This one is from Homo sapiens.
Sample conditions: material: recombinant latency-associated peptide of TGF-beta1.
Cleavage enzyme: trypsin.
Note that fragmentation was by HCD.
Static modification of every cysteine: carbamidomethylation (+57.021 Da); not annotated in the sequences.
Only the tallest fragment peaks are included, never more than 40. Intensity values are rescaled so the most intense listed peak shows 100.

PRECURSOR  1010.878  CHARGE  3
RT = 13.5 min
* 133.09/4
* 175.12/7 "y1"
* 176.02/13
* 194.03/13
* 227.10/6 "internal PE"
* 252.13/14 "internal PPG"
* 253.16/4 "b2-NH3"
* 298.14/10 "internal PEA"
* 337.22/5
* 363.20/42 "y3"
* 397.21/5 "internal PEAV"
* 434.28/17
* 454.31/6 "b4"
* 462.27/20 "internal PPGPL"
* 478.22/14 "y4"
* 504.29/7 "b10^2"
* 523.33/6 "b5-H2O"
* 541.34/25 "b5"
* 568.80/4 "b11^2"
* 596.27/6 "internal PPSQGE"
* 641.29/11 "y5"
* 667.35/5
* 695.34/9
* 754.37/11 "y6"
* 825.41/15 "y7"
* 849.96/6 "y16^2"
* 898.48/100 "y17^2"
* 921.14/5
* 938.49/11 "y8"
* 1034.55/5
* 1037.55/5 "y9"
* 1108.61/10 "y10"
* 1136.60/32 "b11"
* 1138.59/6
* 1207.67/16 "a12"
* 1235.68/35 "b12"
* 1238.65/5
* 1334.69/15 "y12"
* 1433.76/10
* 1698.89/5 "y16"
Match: LRLASPPSQGEVPPGPLPEAVLALYN[Deamidated]STR
Assignment confidence: very high
Also possible: none close
Theoretical neutral mass: 3029.6186 Da
Share of listed intensity explained: 82%
Cleavages seen: 16 of 28
Protein's organism: Homo sapiens
Residues the ladder does not order: L1-A4, P6-G10, P14-L17, P18-E19, S27-T28